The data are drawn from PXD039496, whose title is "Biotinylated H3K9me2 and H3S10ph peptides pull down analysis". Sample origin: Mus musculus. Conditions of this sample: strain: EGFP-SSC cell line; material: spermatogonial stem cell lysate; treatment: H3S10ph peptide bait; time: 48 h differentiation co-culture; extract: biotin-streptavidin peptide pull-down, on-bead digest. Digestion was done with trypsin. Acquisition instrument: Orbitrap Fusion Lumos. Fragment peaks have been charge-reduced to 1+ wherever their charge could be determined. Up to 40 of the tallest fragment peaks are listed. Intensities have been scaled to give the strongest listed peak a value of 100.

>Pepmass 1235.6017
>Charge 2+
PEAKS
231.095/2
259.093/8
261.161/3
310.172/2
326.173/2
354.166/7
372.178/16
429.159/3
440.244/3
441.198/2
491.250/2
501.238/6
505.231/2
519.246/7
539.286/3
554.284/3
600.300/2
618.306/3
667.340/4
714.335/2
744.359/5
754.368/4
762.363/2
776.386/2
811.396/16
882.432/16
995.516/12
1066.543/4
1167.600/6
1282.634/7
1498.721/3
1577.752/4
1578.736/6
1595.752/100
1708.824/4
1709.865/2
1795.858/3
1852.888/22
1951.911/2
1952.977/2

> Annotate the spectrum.
- 1595.752: y16
- 1852.888: y19
- 811.396: y8
- 882.432: y9
- 372.178: b3
- 995.516: y10
- 259.093: b2
- 354.166: b3-H2O
- 1282.634: y13
- 519.246: b4
- 1167.600: y12
- 501.238: b4-H2O
- 1578.736: y16-NH3
- 744.359: b7-H2O
- 1577.752: y16-H2O
- 754.368: y7
- 1066.543: y11
- 1708.824: y17
- 667.340: y6
- 1795.858: y18
- 261.161: int(LF)
- 539.286: y5
- 618.306: b5
- 429.159: int(PSED)
- 1498.721: y15
- 762.363: b7
- 491.250: a4
- 231.095: a2
- 600.300: b5-H2O
- 310.172: y2

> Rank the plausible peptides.
EELFVGSLPSEDTALAGSQGATYK (0.99)

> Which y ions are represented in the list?
y2, y5, y6, y7, y8, y9, y10, y11, y12, y13, y15, y16, y17, y18 and y19.

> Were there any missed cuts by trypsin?
No, none.

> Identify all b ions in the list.
b2, b3, b4, b5 and b7.

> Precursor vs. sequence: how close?
The calculated value is m/z 1235.6028, and the resulting error is -0.9 ppm.